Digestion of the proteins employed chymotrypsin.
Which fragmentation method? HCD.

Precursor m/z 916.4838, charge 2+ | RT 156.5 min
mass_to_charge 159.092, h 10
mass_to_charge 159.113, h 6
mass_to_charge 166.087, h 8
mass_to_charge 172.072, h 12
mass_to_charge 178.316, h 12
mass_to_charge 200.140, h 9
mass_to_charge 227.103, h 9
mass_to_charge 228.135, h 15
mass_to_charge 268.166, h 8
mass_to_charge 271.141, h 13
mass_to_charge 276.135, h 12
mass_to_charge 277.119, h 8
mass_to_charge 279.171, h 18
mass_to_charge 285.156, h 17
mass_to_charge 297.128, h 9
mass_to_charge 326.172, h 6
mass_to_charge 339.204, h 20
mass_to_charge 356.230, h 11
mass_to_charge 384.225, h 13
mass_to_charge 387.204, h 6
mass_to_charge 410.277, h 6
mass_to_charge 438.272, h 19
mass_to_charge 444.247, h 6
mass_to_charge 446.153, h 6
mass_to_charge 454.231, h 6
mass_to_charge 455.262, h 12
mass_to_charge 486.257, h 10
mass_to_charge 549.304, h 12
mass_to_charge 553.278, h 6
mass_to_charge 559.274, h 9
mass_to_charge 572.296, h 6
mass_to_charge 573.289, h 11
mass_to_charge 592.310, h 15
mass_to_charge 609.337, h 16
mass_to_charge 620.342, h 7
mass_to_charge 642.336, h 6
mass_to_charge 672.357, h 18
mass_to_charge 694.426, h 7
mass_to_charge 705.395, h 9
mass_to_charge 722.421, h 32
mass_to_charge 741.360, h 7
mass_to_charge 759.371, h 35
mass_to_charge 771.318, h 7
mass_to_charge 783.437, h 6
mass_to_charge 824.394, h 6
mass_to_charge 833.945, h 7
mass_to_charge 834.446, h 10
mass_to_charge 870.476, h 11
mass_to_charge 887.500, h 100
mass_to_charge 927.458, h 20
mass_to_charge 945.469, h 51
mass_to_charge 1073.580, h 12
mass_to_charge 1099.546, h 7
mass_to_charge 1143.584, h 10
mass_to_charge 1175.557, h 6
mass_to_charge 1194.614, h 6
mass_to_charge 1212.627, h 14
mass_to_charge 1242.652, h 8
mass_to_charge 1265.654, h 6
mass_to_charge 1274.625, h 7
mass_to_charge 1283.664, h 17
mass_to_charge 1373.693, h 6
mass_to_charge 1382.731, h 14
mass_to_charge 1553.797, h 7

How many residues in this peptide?
Residue count: 17.

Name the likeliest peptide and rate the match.
- SVKEDLSWPGLAVGNLF	0.99

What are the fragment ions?
imm(W) 159.092, a2 159.113, y1 166.087, internal GN 172.072, internal NL-CO 200.140, internal NL 228.135, internal PGL 268.166, internal VGN 271.141, y2 279.171, internal GNL 285.156, internal PGLA 339.204, internal VGNL 384.225, internal LSW 387.204, internal PGLAV 438.272, b4 444.247, internal KEDL 486.257, y5 549.304, b5 559.274, y6 620.342, b12^2 642.336, b6 672.357, b16^2 833.945, b16^2 M+1 834.446, y9-NH3 870.476, y9 887.500, b8-H2O 927.458, b8 945.469, y10 1073.580, b10 1099.546, y11-NH3 1143.584, b11-H2O 1194.614, b11 1212.627, b12-H2O 1265.654, b12 1283.664, b13 1382.731, b15 1553.797

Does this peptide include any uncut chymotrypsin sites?
3 in total, after L6, L11 and L16.

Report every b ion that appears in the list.
b4, b5, b6, b8, b10, b11, b12, b13, b15 and b16.

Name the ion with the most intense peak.
Ion y9 is the peak at m/z 887.500: the last 9 residues (PGLAVGNLF), charge 1+.

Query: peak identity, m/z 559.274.
m/z 559.274 is identified as b5, representing the first 5 residues (SVKED), charge 1+.